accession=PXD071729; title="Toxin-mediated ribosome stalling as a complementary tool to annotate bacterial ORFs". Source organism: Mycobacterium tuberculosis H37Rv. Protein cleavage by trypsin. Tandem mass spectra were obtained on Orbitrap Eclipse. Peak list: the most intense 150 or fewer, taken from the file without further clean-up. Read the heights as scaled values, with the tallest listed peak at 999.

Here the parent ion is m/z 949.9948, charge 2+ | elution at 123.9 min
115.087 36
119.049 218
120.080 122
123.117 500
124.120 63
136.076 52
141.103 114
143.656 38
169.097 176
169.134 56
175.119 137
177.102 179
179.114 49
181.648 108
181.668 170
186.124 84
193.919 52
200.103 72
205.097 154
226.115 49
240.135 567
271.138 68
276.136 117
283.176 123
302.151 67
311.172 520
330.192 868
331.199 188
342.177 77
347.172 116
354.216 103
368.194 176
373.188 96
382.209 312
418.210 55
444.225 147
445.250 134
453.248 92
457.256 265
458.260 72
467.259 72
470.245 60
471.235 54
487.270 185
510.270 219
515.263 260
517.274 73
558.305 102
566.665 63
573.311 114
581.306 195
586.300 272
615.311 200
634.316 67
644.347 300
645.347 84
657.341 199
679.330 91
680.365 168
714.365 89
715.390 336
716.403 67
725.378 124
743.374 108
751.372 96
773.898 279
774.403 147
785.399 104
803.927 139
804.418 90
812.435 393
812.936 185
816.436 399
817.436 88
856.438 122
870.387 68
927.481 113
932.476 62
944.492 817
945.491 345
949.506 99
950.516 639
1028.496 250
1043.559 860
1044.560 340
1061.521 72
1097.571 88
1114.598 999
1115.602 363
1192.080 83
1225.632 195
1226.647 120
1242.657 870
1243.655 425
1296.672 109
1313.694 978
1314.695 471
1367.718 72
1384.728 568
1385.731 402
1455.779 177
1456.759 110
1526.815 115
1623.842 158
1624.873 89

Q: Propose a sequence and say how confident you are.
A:
1) GFAPAAAAQAVQTAAQNGVR (confidence 0.99)

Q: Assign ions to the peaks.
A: {"120.080": "F immonium", "141.103": "int(AP-CO)", "169.097": "int(AP)", "175.119": "y1", "177.102": "a2", "200.103": "int(AQ)", "205.097": "b2", "240.135": "int(APA)", "271.138": "int(AAQ)", "276.136": "b3", "311.172": "int(APAA)", "342.177": "int(AAAQ)", "373.188": "b4", "382.209": "int(PAAAA)", "444.225": "b5", "445.250": "y4", "487.270": "a6", "510.270": "int(PAAAAQ)", "515.263": "b6", "558.305": "a7", "573.311": "y5", "586.300": "b7", "644.347": "y6", "645.347": "y6 iso1", "657.341": "b8", "715.390": "y7", "785.399": "b9", "803.927": "y17-NH3^2+", "812.435": "y17^2+", "812.936": "y17^2+ iso1", "816.436": "y8", "817.436": "y8 iso1", "856.438": "b10", "944.492": "y9", "945.491": "y9 iso1", "1043.559": "y10", "1044.560": "y10 iso1", "1097.571": "y11-NH3", "1114.598": "y11", "1115.602": "y11 iso1", "1225.632": "y12-NH3", "1242.657": "y12", "1243.655": "y12 iso1", "1296.672": "y13-NH3", "1313.694": "y13", "1314.695": "y13 iso1", "1367.718": "y14-NH3", "1384.728": "y14", "1385.731": "y14 iso1", "1455.779": "y15", "1526.815": "y16", "1623.842": "y17"}

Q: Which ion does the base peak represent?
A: m/z 1114.598 = y11; the last 11 residues (AVQTAAQNGVR), charge 1+.

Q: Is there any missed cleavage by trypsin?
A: None were missed.